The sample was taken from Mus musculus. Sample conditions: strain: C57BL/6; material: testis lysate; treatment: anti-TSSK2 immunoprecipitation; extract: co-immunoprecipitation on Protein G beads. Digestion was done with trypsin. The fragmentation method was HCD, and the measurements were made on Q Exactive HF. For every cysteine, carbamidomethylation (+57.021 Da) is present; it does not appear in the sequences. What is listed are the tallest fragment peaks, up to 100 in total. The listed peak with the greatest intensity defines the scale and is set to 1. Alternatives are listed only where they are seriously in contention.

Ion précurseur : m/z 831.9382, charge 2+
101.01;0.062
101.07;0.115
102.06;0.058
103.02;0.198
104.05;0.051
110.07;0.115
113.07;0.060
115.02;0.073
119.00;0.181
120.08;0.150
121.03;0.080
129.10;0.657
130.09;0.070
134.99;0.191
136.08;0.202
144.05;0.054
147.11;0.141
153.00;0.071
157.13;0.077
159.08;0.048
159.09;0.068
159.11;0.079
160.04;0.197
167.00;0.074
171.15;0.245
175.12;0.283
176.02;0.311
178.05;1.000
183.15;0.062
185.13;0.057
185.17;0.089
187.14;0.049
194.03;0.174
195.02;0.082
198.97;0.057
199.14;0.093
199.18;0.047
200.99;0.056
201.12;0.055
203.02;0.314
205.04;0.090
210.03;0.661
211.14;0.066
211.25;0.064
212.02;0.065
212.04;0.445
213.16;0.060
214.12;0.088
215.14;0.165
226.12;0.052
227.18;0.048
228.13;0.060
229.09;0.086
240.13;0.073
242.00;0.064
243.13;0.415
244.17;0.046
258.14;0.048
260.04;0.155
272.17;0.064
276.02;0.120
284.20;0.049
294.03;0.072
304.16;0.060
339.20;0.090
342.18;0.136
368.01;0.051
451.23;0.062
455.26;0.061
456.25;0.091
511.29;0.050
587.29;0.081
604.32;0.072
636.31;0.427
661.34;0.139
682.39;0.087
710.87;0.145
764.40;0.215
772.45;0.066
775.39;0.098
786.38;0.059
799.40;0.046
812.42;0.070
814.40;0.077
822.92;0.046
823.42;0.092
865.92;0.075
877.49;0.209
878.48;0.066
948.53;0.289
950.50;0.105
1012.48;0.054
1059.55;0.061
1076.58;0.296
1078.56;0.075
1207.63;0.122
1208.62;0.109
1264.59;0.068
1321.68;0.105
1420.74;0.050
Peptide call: LEVNMQALKGQFER (confidence 99%)
Modifications: none | Chemical formula: C72H119N21O22S | Mass error: +3.6 ppm | Share of listed intensity explained: 30% | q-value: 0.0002 | Protein's organism: Mus musculus | Stretches of unproven order: G10-Q11
Ions assigned: 175.12 (y_1), 304.16 (y_2), 451.23 (y_3), 636.31 (y_5), 764.40 (y_6), 877.49 (y_7), 948.53 (y_8), 1076.58 (y_9), 1207.63 (y_10), 604.32 (y_10++), 1321.68 (y_11), 661.34 (y_11++), 1420.74 (y_12), 710.87 (y_12++), 775.39 (y_13++), 243.13 (b_2), 456.25 (b_4), 587.29 (b_5), 786.38 (b_7), 1059.55 (y_9-NH3), 215.14 (a_2), 822.92 (parent-H2O++), 823.42 (parent-NH3++), 101.07 (immonium Q), 102.06 (immonium E), 104.05 (immonium M), 120.08 (immonium F)